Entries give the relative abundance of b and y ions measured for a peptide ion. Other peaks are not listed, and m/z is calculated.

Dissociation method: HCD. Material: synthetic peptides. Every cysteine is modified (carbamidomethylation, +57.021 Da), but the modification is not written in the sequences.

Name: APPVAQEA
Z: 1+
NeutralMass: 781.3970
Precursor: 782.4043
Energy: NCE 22
peak_mz: [169.097, 219.098, 266.150, 347.156, 365.218, 418.193, 436.255, 564.314, 614.314, 693.357, 711.367]
intensity: [8, 1, 6, 8, 32, 8, 56, 69, 47, 100, 29]
ann: ["b2", "y2", "b3", "y3", "b4", "y4", "b5", "b6", "y6", "b7", "y7"]

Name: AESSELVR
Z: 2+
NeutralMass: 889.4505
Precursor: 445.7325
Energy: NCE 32
peak_mz: [175.119, 201.087, 274.187, 288.119, 302.177, 387.271, 516.314, 603.346, 690.378, 819.421]
intensity: [22, 27, 6, 2, 1, 16, 12, 23, 100, 6]
ann: ["y1", "b2", "y2", "b3", "y5++", "y3", "y4", "y5", "y6", "y7"]

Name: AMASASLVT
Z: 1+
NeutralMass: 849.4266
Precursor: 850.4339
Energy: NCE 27
peak_mz: [203.085, 219.134, 274.122, 361.154, 419.250, 432.191, 519.223, 577.319, 632.307, 648.356, 731.376]
intensity: [21, 14, 28, 41, 6, 45, 70, 3, 100, 4, 58]
ann: ["b2", "y2", "b3", "b4", "y4", "b5", "b6", "y6", "b7", "y7", "b8"]